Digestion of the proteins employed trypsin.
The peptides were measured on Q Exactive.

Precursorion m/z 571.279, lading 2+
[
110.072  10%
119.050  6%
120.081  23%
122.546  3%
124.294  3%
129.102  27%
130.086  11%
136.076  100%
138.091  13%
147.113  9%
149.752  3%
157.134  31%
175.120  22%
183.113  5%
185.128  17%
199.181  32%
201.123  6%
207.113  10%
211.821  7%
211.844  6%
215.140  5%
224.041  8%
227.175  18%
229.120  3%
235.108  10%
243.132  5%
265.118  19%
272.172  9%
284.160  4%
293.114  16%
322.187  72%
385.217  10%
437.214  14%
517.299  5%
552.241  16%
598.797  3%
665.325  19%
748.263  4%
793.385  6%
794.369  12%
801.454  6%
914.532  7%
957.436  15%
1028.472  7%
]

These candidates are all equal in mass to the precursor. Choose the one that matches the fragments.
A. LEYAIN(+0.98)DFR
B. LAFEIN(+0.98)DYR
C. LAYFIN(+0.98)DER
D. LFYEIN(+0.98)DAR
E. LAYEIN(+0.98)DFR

Which one? E, LAYEIN(+0.98)DFR. b and y ions matched: 7 for A, 4 for B, 5 for C, 2 for D and 9 for E.

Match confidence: confident, 99%
Annotation: imm. F 120.081; imm. Y 136.076; a2 157.134; y1 175.120; b2 185.128; internal-IN(+0.98)-CO 201.123; internal-AY-CO 207.113; internal-EI-CO 215.140; internal-IN(+0.98) 229.120; internal-AY 235.108; internal-EI 243.132; internal-YE-CO 265.118; internal-YE 293.114; y2 322.187; y3 437.214; y4 552.241; y5 665.325; y6 794.369; y7 957.436; y8 1028.472